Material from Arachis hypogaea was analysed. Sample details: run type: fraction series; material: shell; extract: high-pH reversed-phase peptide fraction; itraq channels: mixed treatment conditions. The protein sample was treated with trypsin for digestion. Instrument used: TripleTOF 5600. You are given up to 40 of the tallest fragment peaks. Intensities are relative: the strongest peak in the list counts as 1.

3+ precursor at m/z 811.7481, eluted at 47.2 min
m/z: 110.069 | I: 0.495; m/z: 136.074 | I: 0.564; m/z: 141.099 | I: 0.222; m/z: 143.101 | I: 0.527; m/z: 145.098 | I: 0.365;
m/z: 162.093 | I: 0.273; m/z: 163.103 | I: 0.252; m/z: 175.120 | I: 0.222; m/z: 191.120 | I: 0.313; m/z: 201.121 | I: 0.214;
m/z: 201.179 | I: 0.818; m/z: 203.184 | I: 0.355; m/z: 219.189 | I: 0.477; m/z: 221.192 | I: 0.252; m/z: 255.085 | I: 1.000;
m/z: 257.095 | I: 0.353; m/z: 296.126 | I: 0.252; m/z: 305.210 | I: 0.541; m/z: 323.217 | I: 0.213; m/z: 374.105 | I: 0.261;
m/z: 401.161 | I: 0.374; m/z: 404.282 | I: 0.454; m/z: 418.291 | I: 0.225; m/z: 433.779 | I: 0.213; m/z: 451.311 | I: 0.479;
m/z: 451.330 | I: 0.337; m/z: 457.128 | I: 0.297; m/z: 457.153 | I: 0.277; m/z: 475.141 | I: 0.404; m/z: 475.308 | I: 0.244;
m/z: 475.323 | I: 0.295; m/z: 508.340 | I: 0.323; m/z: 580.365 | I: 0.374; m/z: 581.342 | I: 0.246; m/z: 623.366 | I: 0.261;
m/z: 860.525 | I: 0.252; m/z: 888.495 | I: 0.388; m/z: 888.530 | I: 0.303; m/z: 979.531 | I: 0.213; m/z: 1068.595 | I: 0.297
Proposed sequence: [+304.2054]-VAVEGQPDTIVQDIENM[+15.9949]VR
Assignment confidence: 60%
Alternative assignments: anything else (40%)
Observed mass: 2432.222 Da
Assignments: 175.120 [y1+]; 305.210 [intact tag]; 404.282 [b1+]; 475.323 [b2+]; 888.495 [b6+]